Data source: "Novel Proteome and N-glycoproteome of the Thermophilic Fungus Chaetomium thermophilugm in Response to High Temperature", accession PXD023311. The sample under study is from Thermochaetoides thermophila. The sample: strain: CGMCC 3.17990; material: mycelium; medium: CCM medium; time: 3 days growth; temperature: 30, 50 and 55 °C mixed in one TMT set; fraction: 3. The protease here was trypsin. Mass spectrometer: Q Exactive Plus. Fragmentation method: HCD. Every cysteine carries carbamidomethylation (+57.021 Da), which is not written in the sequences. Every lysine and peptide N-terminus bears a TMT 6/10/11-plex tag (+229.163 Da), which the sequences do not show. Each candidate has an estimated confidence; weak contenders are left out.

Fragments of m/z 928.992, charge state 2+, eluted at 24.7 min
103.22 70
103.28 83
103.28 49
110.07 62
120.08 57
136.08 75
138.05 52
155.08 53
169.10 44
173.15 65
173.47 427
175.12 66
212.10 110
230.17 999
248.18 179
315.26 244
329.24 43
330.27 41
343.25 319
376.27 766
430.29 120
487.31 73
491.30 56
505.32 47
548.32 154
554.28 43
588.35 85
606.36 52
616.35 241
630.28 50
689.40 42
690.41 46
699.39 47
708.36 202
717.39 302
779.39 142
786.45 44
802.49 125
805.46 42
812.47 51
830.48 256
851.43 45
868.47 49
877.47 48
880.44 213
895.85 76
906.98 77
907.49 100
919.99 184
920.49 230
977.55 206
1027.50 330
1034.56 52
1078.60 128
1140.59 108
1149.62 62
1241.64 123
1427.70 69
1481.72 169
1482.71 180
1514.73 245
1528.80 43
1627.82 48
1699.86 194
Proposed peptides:
  ISGETIFTACGDK: secure
Mods: only the fixed ones
Formula: C75[13C]8H135N17[15N]2O26S
Calculated mass: 1855.9755 Da
Matched intensity: 73%
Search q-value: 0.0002
Protein match: Clathrin heavy chain (CTHT_0072960, G0SHQ1)
Location: 302-314
Measured neutral mass: 1855.969 Da
Order not shown by the fragments: none
Ion assignments:
103.22 70 none
103.28 83 none
103.28 49 none
110.07 62 none
120.08 57 F immonium
136.08 75 none
138.05 52 none
155.08 53 none
169.10 44 none
173.15 65 none
173.47 427 none
175.12 66 none
212.10 110 none
230.17 999 intact tag
248.18 179 none
315.26 244 a1+
329.24 43 none
330.27 41 none
343.25 319 b1+
376.27 766 y1+
430.29 120 b2+
487.31 73 b3+
491.30 56 y2+
505.32 47 none
548.32 154 y3+
554.28 43 none
588.35 85 a4+
606.36 52 none
616.35 241 b4+
630.28 50 none
689.40 42 a5+
690.41 46 none
699.39 47 b5-H2O+
708.36 202 y4+
717.39 302 b5+
779.39 142 y5+
786.45 44 none
802.49 125 a6+
805.46 42 none
812.47 51 b6-H2O+
830.48 256 b6+
851.43 45 none
868.47 49 none
877.47 48 none
880.44 213 y6+
895.85 76 none
906.98 77 none
907.49 100 none
919.99 184 prec-H2O++
920.49 230 prec-NH3++
977.55 206 b7+
1027.50 330 y7+
1034.56 52 none
1078.60 128 b8+
1140.59 108 y8+
1149.62 62 b9+
1241.64 123 y9+
1427.70 69 y11+
1481.72 169 b12+
1482.71 180 b12+ isotope
1514.73 245 y12+
1528.80 43 none
1627.82 48 none
1699.86 194 none